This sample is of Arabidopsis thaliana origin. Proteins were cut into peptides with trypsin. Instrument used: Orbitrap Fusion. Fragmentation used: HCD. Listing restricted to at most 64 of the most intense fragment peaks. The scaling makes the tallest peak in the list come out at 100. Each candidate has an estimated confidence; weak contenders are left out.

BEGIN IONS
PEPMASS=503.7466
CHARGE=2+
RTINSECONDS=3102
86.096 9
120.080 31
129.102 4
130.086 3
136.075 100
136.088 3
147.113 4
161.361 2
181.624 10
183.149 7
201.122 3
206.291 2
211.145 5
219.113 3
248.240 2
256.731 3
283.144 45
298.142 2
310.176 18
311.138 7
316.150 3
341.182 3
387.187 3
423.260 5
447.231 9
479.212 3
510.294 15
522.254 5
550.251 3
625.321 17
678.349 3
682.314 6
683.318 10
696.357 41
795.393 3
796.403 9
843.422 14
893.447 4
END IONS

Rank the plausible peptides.
FYSGELYK, probability 95%

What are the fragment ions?
imm(L/I) = 86.096, imm(F) = 120.080, y1-H2O+ = 129.102, y1-NH3+ = 130.086, imm(Y) = 136.075, y1+ = 147.113, a2+ = 283.144, y2+ = 310.176, b2+ = 311.138, internal SGEL = 387.187, y3+ = 423.260, y6-H2O+ = 678.349, y6+ = 696.357

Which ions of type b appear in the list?
b2.